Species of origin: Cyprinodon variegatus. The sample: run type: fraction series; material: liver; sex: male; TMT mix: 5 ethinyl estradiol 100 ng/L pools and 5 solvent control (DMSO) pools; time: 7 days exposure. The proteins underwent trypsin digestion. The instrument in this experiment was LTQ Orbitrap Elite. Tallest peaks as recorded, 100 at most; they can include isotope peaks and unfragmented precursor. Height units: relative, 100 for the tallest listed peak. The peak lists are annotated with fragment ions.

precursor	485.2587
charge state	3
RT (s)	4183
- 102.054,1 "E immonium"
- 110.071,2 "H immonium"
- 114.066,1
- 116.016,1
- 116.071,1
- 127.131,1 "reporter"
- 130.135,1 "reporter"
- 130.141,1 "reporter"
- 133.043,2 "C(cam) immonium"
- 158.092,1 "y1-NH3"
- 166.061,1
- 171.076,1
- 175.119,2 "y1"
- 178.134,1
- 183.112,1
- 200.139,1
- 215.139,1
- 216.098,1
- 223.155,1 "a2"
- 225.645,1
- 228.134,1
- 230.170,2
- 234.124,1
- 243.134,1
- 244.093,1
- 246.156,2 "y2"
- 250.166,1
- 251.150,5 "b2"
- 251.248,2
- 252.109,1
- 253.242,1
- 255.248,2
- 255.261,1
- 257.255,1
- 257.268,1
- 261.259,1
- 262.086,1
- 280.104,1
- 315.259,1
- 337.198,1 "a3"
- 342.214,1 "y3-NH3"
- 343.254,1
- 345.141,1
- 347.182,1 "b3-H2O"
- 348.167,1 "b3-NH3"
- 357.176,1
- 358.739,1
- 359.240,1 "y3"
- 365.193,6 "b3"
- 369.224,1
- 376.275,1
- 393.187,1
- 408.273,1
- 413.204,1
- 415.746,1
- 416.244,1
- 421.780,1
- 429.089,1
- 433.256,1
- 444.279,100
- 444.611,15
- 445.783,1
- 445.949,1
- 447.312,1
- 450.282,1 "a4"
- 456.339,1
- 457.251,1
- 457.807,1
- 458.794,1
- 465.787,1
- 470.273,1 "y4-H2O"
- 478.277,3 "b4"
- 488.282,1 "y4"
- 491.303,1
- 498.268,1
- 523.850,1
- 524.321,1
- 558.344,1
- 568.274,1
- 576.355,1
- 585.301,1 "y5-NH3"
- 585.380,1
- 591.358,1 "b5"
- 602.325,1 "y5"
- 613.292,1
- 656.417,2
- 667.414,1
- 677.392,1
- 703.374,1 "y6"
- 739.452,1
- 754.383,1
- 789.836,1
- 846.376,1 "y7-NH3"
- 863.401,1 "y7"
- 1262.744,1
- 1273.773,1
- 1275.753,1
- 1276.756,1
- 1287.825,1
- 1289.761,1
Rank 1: LHNIIC[Carbamidomethyl]TNELAR (confidence 99%)
PTMs: carbamidomethylation on C6; Chemical formula: C61H104N20O19S; Theoretical neutral mass: 1452.7507 Da; Precursor error: +2.4 ppm; Share of listed intensity explained: 18%; From protein: Zgc:64106 (A0A3Q2EBU8); Position in protein: 209-220; Organism: Cyprinodon variegatus; Neutral mass: 1452.754 Da; Order taken from the database: L1-H2